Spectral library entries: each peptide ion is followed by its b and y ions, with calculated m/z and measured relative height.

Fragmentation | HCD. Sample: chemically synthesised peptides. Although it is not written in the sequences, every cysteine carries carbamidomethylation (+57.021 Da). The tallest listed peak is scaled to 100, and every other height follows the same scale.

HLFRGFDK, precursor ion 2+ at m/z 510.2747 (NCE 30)
147.113 (int. 22) [y1]  251.150 (int. 69) [b2]  262.140 (int. 7) [y2]  379.708 (int. 5) [b6++]  398.219 (int. 2) [b3]  409.208 (int. 2) [y3]  437.222 (int. 68) [b7++]  441.745 (int. 4) [y7++]  466.230 (int. 6) [y4]  554.320 (int. 2) [b4]
622.331 (int. 5) [y5]  758.410 (int. 6) [b6]  769.399 (int. 100) [y6]  873.437 (int. 26) [b7]  882.483 (int. 79) [y7]

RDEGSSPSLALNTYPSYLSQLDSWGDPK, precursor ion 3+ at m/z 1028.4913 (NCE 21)
147.113 (int. 2) [y1]  244.166 (int. 57) [y2]  359.193 (int. 15) [y3]  401.178 (int. 1) [b3]  416.214 (int. 20) [y4]  465.220 (int. 4) [b9++]  500.738 (int. 24) [b10++]  545.231 (int. 5) [b5]  557.280 (int. 20) [b11++]  602.293 (int. 10) [y5]
614.302 (int. 14) [b12++]  623.309 (int. 2) [y11++]  632.263 (int. 14) [b6]  664.826 (int. 92) [b13++]  689.325 (int. 14) [y6]  704.841 (int. 2) [y12++]  746.357 (int. 37) [b14++]  794.884 (int. 4) [b15++]  796.883 (int. 98) [y14++]  804.352 (int. 21) [y7]
816.348 (int. 3) [b8]  838.400 (int. 3) [b16++]  878.415 (int. 21) [y15++]  917.436 (int. 17) [y8]  919.931 (int. 12) [b17++]  928.939 (int. 5) [y16++]  929.432 (int. 21) [b9]  976.473 (int. 18) [b18++]  985.960 (int. 4) [y17++]  1000.469 (int. 25) [b10]
1019.989 (int. 7) [b19++]  1042.502 (int. 5) [y18++]  1045.495 (int. 12) [y9]  1078.021 (int. 2) [y19++]  1084.019 (int. 5) [b20++]  1113.553 (int. 21) [b11]  1132.527 (int. 41) [y10]  1134.563 (int. 4) [y20++]  1140.561 (int. 9) [b21++]  1198.074 (int. 5) [b22++]
1226.605 (int. 4) [y22++]  1227.596 (int. 12) [b12]  1241.590 (int. 3) [b23++]  1245.611 (int. 17) [y11]  1328.644 (int. 15) [b13]  1334.630 (int. 4) [b24++]  1342.148 (int. 2) [y25++]  1363.141 (int. 5) [b25++]  1408.674 (int. 5) [y12]  1420.654 (int. 11) [b26++]
1491.707 (int. 44) [b14]  1495.706 (int. 5) [y13]  1592.759 (int. 100) [y14]  1755.822 (int. 8) [y15]  1838.856 (int. 1) [b17]  1856.870 (int. 3) [y16]  1970.913 (int. 3) [y17]

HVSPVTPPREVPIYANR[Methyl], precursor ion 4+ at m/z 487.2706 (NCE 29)
189.135 (int. 6) [y1]  211.113 (int. 1) [b4++]  237.135 (int. 22) [b2]  269.143 (int. 7) [y4++]  303.178 (int. 5) [y2]  311.171 (int. 4) [b6++]  324.167 (int. 8) [b3]  374.215 (int. 36) [y3]  421.219 (int. 4) [b4]  520.288 (int. 12) [b5]
537.278 (int. 72) [y4]  550.796 (int. 9) [b10++]  600.330 (int. 100) [b11++]  614.844 (int. 6) [y10++]  621.336 (int. 1) [b6]  648.857 (int. 7) [b12++]  650.362 (int. 6) [y5]  663.370 (int. 25) [y11++]  705.399 (int. 14) [b13++]  713.894 (int. 8) [y12++]

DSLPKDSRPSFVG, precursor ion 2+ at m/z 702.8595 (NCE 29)
175.108 (int. 3) [y2]  203.066 (int. 10) [b2]  316.150 (int. 2) [b3]  496.762 (int. 5) [y9++]  506.261 (int. 4) [y5]  542.275 (int. 1) [b10++]  545.288 (int. 100) [y10++]  601.830 (int. 13) [y11++]  615.809 (int. 3) [b11++]  645.346 (int. 15) [y12++]
656.325 (int. 5) [b6]  662.362 (int. 2) [y6]  665.344 (int. 8) [b12++]  749.394 (int. 20) [y7]  864.421 (int. 20) [y8]  899.458 (int. 3) [b8]  992.516 (int. 11) [y9]  1089.569 (int. 58) [y10]

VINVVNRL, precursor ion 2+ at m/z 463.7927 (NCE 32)
132.102 (int. 4) [y1]  213.160 (int. 15) [b2]  288.203 (int. 1) [y2]  327.203 (int. 13) [b3]  402.246 (int. 8) [y3]  501.314 (int. 32) [y4]  600.383 (int. 18) [y5]  714.426 (int. 100) [y6]  827.510 (int. 7) [y7]

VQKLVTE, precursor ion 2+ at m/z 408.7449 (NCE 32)
148.060 (int. 100) [y1]  228.134 (int. 38) [b2]  249.108 (int. 90) [y2]  348.177 (int. 8) [y3]  356.229 (int. 17) [b3]  461.261 (int. 6) [y4]  469.313 (int. 56) [b4]  568.382 (int. 13) [b5]  589.356 (int. 78) [y5]  717.414 (int. 31) [y6]

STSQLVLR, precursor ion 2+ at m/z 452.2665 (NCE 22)
175.119 (int. 12) [y1]  189.087 (int. 50) [b2]  288.203 (int. 17) [y2]  314.711 (int. 2) [y5++]  358.227 (int. 25) [y6++]  387.271 (int. 28) [y3]  404.178 (int. 5) [b4]  408.751 (int. 8) [y7++]  500.355 (int. 40) [y4]  517.262 (int. 5) [b5]
616.330 (int. 3) [b6]  628.414 (int. 23) [y5]  715.446 (int. 100) [y6]  729.414 (int. 1) [b7]  816.494 (int. 2) [y7]

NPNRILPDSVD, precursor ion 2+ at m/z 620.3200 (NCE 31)
134.045 (int. 2) [y1]  212.103 (int. 3) [b2]  233.113 (int. 11) [y2]  320.145 (int. 3) [y3]  354.711 (int. 4) [b6++]  403.238 (int. 2) [b7++]  460.751 (int. 5) [b8++]  482.247 (int. 7) [b4]  504.267 (int. 18) [b9++]  532.225 (int. 46) [y5]
553.801 (int. 1) [b10++]  563.299 (int. 3) [y10++]  595.331 (int. 11) [b5]  645.309 (int. 4) [y6]  708.415 (int. 100) [b6]  914.494 (int. 2) [y8]  920.495 (int. 16) [b8]  1007.527 (int. 32) [b9]  1028.537 (int. 2) [y9]  1106.595 (int. 1) [b10]
1125.590 (int. 1) [y10]